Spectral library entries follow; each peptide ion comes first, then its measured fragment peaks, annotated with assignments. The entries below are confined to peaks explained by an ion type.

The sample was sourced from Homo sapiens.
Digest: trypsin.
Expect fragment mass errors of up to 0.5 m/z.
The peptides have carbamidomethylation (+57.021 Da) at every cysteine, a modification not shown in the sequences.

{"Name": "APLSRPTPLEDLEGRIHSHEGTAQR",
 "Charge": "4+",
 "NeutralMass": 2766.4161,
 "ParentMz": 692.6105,
 "mzs": [169.07, 175.10, 532.18, 622.29, 661.28, 662.21, 674.97, 688.06, 739.21, 796.23, 800.35, 853.30, 918.23, 942.37, 985.56],
 "intensities": [16, 7, 15, 16, 17, 9, 100, 30, 10, 12, 47, 15, 9, 13, 8],
 "ann": ["b2", "y1", "y5", "b6", "y6", "y6 isotope", "y12^2", "precursor-18^4", "b14^2 or y13^2", "y14^2", "y21^3", "y15^2", "y16^2", "b17^2", "b18^2"]}
Certainty: very strong